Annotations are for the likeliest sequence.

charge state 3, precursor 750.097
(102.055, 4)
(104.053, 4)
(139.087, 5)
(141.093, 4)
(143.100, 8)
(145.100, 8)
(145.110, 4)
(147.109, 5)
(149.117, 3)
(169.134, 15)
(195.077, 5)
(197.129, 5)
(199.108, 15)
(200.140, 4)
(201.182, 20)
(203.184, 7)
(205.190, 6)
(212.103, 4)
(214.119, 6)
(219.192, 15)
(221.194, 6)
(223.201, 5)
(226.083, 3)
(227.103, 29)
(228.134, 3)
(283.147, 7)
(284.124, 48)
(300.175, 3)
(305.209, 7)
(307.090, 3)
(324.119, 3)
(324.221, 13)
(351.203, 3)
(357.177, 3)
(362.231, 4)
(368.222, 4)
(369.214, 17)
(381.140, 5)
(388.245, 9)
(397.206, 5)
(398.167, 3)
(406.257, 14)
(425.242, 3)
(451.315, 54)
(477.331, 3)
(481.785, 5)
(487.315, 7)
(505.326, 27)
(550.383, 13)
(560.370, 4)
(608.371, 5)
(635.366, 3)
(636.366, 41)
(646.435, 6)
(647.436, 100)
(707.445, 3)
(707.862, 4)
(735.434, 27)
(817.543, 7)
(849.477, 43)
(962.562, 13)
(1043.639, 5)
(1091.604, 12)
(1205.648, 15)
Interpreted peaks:
* 451.315 = y1 +K[+304.2054]
* 550.383 = y2 +V
* 647.436 = y3 +P
* 324.221 = y3^2
* 817.543 = y5 +GI
* 1043.639 = y7 +PE
* 406.257 = b1 +[+304.2054]-T
* 505.326 = b2 +V
* 636.366 = b3 +M
* 735.434 = b4 +V
* 849.477 = b5 +N
* 962.562 = b6 +I
* 1091.604 = b7 +E
* 1205.648 = b8 +N
* 487.315 = b2-H2O
* 477.331 = a2
* 608.371 = a3
* 169.134 = internal-PV-CO
* 197.129 = internal-PV
* 199.108 = internal-PE-CO
* 200.140 = internal-NI-CO
* 212.103 = internal-NP
* 214.119 = internal-VN
* 227.103 = internal-PE
* 228.134 = internal-NI
* 284.124 = internal-PEG
* 357.177 = internal-NIE
* 397.206 = internal-PEGI
* 398.167 = internal-NPEG
* 102.055 = imm. E
* 104.053 = imm. M
* 305.209 = whole tag
Top candidate: [+304.2054]-TVMVNIENPEGIPVK[+304.2054], firm
Mods: an iTRAQ 8-plex tag on the N-terminus and an iTRAQ 8-plex tag on K15
Chemical formula: C86[13C]14H170N24[15N]2O29S
Calculated mass: 2247.2758 Da
Share of listed intensity explained: 75%
Bond coverage: 12 of 14
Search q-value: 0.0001
From protein: Complement C3 (C3, P01024)
Neutral mass: 2247.269 Da
Order not fixed by the main ion series: P9-E10, G11-I12

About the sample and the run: Biological source: Homo sapiens. Sample conditions: material: uterosacral ligament connective tissue. The peptides come from proteins digested with trypsin. Recorded on Q Exactive.